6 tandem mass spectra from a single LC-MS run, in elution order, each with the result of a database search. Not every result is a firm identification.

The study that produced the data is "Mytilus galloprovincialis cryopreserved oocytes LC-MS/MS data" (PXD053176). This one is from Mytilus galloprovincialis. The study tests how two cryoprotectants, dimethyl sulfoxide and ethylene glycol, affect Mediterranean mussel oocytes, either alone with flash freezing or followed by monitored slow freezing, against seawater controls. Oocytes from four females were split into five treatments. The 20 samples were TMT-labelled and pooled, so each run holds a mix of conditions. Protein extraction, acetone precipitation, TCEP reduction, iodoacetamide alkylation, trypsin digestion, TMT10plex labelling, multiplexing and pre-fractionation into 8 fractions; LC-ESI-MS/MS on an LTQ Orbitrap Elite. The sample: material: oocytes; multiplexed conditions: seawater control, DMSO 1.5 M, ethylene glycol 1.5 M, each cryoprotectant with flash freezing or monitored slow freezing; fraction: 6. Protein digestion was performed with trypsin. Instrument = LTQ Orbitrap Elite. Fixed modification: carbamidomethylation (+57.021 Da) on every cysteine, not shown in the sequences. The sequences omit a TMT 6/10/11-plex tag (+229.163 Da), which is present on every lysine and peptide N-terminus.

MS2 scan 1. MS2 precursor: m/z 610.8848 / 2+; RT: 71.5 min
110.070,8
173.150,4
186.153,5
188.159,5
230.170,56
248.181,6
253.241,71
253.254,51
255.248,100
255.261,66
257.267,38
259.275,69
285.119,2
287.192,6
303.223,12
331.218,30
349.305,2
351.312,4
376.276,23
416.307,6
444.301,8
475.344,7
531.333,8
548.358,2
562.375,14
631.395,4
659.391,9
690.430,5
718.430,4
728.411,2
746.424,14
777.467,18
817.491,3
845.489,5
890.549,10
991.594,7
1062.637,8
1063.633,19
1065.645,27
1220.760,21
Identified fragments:
  230.170 cleaved tag
  303.223 a1+
  331.218 b1+
  376.276 y1+
  416.307 a2+
  444.301 b2+
  475.344 y2+
  531.333 b3+
  562.375 y3+
  631.395 a4+
  659.391 b4+
  690.430 y4+
  718.430 a5+
  728.411 b5-H2O+
  746.424 b5+
  777.467 y5+
  817.491 a6+
  845.489 b6+
  890.549 y6+
  1220.760 p+
ID: TISQSVK (confidence 0.90)
Theoretical neutral mass: 1219.7542 Da
Error: +0.7 ppm
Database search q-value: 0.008

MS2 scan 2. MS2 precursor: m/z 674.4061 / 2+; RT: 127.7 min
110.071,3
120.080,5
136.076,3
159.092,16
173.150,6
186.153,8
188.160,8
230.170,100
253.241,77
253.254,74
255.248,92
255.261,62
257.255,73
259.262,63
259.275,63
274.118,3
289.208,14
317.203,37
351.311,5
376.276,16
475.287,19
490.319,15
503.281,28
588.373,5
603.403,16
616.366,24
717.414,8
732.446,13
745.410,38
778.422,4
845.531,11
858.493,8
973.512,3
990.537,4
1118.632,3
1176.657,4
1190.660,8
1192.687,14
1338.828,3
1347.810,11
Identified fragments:
  159.092 Imm-W
  230.170 cleaved tag
  289.208 a1+
  317.203 b1+
  376.276 y1+
  475.287 a2+
  490.319 y2+
  503.281 b2+
  588.373 a3+
  603.403 y3+
  616.366 b3+
  717.414 a4+
  732.446 y4+
  745.410 b4+
  845.531 y5+
  858.493 b5+
  1347.810 p+
ID: SWLELNK (confidence 0.95)
Theoretical neutral mass: 1346.7964 Da
Error: +0.9 ppm
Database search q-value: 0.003

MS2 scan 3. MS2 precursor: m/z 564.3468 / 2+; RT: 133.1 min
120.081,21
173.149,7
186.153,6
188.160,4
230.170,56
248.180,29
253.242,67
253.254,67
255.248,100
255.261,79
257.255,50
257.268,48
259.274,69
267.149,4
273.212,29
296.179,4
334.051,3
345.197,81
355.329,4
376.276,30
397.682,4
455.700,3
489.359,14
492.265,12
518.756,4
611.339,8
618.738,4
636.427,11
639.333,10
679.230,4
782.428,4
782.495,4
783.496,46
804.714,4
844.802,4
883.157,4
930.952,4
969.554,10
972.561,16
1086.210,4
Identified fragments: nothing assigned
ID: unassigned

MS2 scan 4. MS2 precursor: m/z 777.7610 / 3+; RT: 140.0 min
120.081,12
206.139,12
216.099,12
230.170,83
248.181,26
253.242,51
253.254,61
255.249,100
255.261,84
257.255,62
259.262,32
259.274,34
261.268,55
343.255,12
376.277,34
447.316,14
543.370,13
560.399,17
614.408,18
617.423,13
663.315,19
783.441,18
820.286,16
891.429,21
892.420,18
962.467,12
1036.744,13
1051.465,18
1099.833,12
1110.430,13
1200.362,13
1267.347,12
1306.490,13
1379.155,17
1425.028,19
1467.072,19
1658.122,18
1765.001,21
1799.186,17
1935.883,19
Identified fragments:
  230.170 cleaved tag
  343.255 b1+
  376.277 y1+
  447.316 y2+
  543.370 y3-NH3+
  560.399 y3+
  663.315 b3+
  891.429 b5+
  1051.465 b6+
ID: LCCVECPVPSQVIIAK (confidence 0.90)
Theoretical neutral mass: 2330.2566 Da
Error: +2.0 ppm
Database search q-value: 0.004

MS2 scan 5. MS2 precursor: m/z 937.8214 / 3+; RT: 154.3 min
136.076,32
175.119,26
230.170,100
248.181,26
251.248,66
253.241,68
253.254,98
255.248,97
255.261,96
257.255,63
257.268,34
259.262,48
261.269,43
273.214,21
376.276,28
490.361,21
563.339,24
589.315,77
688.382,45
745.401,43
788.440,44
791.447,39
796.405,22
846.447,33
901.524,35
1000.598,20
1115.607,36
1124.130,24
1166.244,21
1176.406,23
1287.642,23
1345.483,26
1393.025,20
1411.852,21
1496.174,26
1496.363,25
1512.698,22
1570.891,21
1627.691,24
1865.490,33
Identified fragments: nothing assigned
ID: no confident match

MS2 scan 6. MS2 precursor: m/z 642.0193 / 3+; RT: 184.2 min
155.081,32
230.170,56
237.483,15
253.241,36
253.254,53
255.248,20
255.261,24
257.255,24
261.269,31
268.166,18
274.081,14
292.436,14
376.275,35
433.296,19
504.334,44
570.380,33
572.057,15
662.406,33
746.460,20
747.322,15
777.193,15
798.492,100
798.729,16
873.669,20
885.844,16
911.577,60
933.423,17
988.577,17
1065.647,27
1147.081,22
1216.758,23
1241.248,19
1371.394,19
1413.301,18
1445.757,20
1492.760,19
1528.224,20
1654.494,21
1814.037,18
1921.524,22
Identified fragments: nothing assigned
ID: no peptide assigned